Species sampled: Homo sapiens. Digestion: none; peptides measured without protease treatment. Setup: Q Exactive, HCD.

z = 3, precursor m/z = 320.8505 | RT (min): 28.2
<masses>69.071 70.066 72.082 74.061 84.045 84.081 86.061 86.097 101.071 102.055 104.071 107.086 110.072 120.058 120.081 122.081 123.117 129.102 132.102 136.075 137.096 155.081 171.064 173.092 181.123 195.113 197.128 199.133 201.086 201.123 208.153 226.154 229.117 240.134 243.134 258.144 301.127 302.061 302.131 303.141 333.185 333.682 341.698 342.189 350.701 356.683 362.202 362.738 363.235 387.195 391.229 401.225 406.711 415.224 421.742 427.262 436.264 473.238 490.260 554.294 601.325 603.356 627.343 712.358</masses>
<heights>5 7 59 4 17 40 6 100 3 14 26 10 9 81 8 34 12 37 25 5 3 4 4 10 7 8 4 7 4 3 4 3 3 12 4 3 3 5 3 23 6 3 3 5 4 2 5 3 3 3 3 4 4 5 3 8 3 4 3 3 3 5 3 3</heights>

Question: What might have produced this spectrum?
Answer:
1. KESQKVEL [almost certain]

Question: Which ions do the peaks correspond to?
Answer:
* 72.082 = imm(V)
* 84.045 = imm(E-H2O)
* 84.081 = imm(K-NH3)
* 86.097 = imm(L/I)
* 101.071 = imm(Q)
* 102.055 = imm(E)
* 132.102 = y1
* 173.092 = b3^2
* 240.134 = b2-H2O
* 243.134 = y2-H2O
* 258.144 = b2
* 341.698 = b6-H2O^2
* 342.189 = b6-NH3^2
* 350.701 = b6^2
* 406.711 = b7-NH3^2
* 415.224 = b7^2
* 473.238 = b4
* 601.325 = b5